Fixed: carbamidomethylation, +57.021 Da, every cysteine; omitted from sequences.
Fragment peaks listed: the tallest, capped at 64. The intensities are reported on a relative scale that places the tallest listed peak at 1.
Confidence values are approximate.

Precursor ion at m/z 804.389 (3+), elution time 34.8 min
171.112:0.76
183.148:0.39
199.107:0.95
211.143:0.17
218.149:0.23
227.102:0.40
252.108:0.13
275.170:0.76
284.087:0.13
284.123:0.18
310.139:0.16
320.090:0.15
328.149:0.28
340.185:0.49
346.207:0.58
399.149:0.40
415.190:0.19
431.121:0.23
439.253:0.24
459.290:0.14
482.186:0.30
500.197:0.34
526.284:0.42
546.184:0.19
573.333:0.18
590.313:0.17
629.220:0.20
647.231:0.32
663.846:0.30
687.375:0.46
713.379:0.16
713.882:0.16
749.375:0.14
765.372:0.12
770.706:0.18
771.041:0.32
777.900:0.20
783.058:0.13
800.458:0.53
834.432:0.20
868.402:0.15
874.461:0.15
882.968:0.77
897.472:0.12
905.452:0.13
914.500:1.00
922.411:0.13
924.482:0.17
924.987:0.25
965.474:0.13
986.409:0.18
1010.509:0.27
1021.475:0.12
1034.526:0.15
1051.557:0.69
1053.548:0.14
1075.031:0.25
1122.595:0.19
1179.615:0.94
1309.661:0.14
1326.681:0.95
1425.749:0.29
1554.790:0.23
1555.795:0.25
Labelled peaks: y2 (218.15) | y3 (275.17) | y4 (346.21) | y5 (459.29) | y6 (573.33) | y7 (687.38) | y8 (800.46) | y9 (914.50) | y10 (1051.56) | y10^2+ (526.28) | y11 (1122.60) | y12 (1179.62) | y12^2+ (590.31) | y13 (1326.68) | y13^2+ (663.85) | y14 (1425.75) | y14^2+ (713.38) | y15 (1554.79) | y15^2+ (777.90) | y17^2+ (882.97) | y22^3+ (770.71) | b2 (199.11) | b3 (328.15) | b5 (500.20) | b6 (647.23) | b9 (986.41) | y9-NH3 (897.47) | y10-NH3 (1034.53) | y13-NH3 (1309.66) | y17-NH3^2+ (874.46) | b3-H2O (310.14) | b5-H2O (482.19) | b6-H2O (629.22) | b9-CH4SO (922.41) | b10-CH4SO (1021.48) | a2 (171.11) | precursor-CH4SO^3+ (783.06) | int PI-CO (183.15) | int PI (211.14) | int PE (227.10) | int HN (252.11) | int PEG (284.12) | int GDM[+15.9949] (320.09) | int PIE (340.19) | int PEGD (399.15) | int PIEV (439.25) | int PEGDM[+15.9949] (546.18) | y14^2+ 13C (713.88) | y22^3+ 13C (771.04) | y15 13C (1555.80)
Top hit: TPEGDM[+15.9949]PIEVFGAHNLNNLAGAK
Assignment confidence: 99%
Modifications: oxidation on M6 | Chemical formula: C104H163N29O35S | Calculated monoisotopic mass: 2410.1587 Da | Intensity explained: 87% | Backbone bonds with an ion: 19 of 22 | Protein match: Cytoplasmic peptidoglycan synthetase domain protein (Fjoh_0414, A5FMW6) | Location: 259-281 | Protein's organism: Flavobacterium johnsoniae

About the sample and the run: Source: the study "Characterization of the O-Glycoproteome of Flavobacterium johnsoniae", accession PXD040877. The sample originates from Flavobacterium johnsoniae UW101. Sample conditions: strain: UW101; material: soluble fraction; extract: SDS-PAGE gel bands, trypsin digest. Protein cleavage by trypsin. Note that the instrument was Orbitrap Fusion Lumos.